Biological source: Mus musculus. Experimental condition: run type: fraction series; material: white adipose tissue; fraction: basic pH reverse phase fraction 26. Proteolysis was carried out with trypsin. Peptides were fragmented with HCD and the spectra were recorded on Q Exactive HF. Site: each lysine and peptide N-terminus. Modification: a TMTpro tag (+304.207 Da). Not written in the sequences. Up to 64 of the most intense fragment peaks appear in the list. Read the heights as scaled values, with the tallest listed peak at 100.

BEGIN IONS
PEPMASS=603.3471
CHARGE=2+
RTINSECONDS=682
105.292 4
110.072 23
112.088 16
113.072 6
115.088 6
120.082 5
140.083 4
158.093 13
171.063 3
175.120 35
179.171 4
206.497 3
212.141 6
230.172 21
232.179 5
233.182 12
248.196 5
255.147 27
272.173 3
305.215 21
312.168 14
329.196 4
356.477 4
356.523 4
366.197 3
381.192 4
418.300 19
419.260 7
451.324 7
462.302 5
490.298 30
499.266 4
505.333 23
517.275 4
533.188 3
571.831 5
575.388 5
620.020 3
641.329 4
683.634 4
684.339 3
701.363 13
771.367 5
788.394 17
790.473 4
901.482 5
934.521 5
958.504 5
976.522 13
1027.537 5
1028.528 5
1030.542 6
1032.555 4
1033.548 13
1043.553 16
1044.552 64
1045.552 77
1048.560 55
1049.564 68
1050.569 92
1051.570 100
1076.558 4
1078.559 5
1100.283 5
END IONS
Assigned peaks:
y1 +R 175.120
y2 +P 272.173
y3 +G 329.196
y5 +TS 517.275
y7 +PS 701.363
y8 +S 788.394
b1 +L 418.300
b2 +S 505.333
b5 +PST 790.473
b7 +SG 934.521
y1-NH3 158.093
y2-NH3 255.147
y3-NH3 312.168
y5-H2O 499.266
y7-NH3 684.339
y8-NH3 771.367
immonium R-NH3 112.088
tag ion 305.215
Candidate sequences:
  LSPSTSGPR - near certain
PTMs: only the fixed ones
Elemental formula: C45[13C]7H89N13[15N]2O17
Calculated monoisotopic mass: 1204.6736 Da
Precursor error: +5.0 ppm
Share of listed intensity explained: 24%
Bonds covered: 7 of 8
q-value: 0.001
Protein match: Putative helicase MOV-10 (Mov10, P23249)
Position in protein: 969-977
Species: Mus musculus
Precursor neutral mass: 1204.680 Da